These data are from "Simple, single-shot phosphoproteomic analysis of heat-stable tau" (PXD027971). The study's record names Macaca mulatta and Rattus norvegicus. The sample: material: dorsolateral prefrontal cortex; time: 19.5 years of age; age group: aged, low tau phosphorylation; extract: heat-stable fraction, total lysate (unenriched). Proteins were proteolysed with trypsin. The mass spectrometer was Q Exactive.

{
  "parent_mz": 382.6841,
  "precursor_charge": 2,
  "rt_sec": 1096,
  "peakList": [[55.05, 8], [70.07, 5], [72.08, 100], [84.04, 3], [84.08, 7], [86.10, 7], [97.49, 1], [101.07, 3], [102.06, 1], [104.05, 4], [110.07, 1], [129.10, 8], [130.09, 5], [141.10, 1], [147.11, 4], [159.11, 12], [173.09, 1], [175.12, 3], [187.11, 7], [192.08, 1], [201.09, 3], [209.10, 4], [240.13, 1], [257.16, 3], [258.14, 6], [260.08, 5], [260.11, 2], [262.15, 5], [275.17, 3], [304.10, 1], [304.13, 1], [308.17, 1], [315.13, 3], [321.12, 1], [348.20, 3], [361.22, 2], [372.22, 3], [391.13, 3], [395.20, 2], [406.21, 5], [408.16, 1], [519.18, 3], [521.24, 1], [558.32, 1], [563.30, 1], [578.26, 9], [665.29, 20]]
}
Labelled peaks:
72.08 imm V
84.04 imm Q-17
84.08 imm K-17
101.07 imm Q
104.05 imm M
129.10 y1-18
130.09 y1-17
147.11 y1
159.11 a2
187.11 b2
257.16 y2-18
258.14 y2-17
275.17 y2
304.10 GDM internal
391.13 SGDM internal
406.21 y3
521.24 y4
578.26 y5
665.29 y6
Possible peptides:
1. VSGDMQK, probability 99%
Mods: none
Molecular formula: C30H53N9O12S
Calculated monoisotopic mass: 763.3534 Da
Error: +0.3 ppm
Share of listed intensity explained: 73%
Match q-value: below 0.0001
Measured neutral mass: 763.354 Da